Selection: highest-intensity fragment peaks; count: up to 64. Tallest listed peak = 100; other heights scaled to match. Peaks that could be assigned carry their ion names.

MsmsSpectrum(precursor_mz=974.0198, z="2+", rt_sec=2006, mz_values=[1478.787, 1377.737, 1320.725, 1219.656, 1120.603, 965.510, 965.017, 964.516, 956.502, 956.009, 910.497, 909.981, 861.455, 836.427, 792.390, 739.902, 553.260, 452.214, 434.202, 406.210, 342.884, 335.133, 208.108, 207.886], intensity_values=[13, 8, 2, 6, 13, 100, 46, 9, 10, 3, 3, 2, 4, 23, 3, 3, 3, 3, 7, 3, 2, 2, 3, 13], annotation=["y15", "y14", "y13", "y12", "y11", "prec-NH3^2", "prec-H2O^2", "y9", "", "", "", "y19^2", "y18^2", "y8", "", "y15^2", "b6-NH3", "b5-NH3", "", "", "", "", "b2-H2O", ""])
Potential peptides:
* QPGSVTGTVGVKPTYGGVSR, probability 90%
Modifications: none | Molecular formula: C84H139N25O28 | Calculated mass: 1946.0221 Da | Mass error: +1.5 ppm | From protein: Glutamyl-tRNA(Gln) amidotransferase subunit A (gatA, A0A9R0NT75) | Species: Amycolatopsis mediterranei | Measured neutral mass: 1946.025 Da | Residues whose order the peaks leave open: G3-V5, G10-V11, P13-R20

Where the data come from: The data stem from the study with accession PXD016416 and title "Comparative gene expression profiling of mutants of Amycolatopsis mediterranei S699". Organism of origin: Amycolatopsis mediterranei S699. Experimental condition: material: cells. Digestion protease: trypsin. Note that the instrument was Q Exactive.